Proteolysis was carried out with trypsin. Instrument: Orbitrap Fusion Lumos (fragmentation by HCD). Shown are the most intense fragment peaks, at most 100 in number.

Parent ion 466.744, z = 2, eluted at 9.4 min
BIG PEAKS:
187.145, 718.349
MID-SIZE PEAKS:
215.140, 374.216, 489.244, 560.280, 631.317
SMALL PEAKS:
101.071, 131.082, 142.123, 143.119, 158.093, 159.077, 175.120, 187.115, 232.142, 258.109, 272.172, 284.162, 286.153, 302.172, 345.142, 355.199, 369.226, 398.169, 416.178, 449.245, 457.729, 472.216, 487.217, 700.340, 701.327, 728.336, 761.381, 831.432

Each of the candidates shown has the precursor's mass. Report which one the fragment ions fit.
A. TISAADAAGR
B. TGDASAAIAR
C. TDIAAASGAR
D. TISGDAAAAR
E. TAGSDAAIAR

A fits best. Matching the b and y ions to the spectrum gives 10 for A, 4 for B, 2 for C, 6 for D and 2 for E.

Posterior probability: 99%
Annotation: 718.349 y8+; 187.145 a2+; 374.216 y4+; 560.280 y6+; 215.140 b2+; 631.317 y7+; 489.244 y5+; 175.120 y1+; 159.077 internal-SA; 700.340 y8-H2O+; 284.162 b3-H2O+; 131.082 internal-SA-CO; 302.172 b3+; 701.327 y8-NH3+; 345.142 internal-SAAD; 286.153 y3-NH3+; 232.142 y2+; 258.109 internal-AAD; 158.093 y1-NH3+; 355.199 b4-H2O+; 472.216 y5-NH3+; 831.432 y9+